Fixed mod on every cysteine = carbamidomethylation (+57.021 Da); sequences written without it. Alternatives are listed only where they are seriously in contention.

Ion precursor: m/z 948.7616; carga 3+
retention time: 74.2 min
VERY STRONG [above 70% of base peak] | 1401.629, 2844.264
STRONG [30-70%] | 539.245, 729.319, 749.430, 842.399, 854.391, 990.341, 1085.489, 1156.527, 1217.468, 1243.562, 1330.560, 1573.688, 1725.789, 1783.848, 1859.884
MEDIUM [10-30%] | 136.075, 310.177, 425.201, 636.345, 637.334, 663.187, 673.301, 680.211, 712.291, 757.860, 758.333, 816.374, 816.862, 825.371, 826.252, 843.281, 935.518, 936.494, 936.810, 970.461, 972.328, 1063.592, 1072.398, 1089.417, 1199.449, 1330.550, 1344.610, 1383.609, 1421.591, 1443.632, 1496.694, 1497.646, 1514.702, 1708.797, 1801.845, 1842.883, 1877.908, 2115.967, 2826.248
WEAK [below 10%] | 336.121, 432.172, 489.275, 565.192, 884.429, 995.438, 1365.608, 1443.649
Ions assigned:
2844.264 precursor
1401.629 y12
729.319 y5
1156.527 y9
1085.489 y8
1217.468 b10
1243.562 y10
1330.560 b11
842.399 y6
539.245 y4
990.341 b8
1089.417 b9
1344.610 y11
843.281 b7
972.328 b8-18
310.177 y2
825.371 y6-17
1383.609 y12-18
1514.702 y13
970.461 y7
425.201 y3
712.291 y5-17
1496.694 y13-18
826.252 b7-17
1072.398 b9-17
1199.449 b10-18
136.075 imm Y
680.211 b6
757.860 y13^2
663.187 b6-17
2115.967 b19
1443.649 b12
565.192 b5
336.121 b3
Assignment: DGYNDDYFVQILGTSADQLW(kyn)NDYK
Conf.: very likely, 90%
PTMs: oxidation to kynurenine on W20 | Intensity explained: 59% | Cleavages seen: 19 of 23 | Measured neutral mass: 2843.263 Da

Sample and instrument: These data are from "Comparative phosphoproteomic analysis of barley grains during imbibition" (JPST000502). The study asks how after-ripening, which reduces grain dormancy, changes phosphosignaling in barley embryos during water imbibition. Freshly harvested and after-ripened half-grains were imbibed for 0, 1, 3 and 10 h, and the phosphoproteomes of the dissected embryos were compared. Experimental condition: organism: Hordeum vulgare; strain: Golden Promise; material: embryo; extract: phosphopeptide enrichment (HAMMOC, titania). The peptides result from digestion with trypsin. Measured on TripleTOF 5600.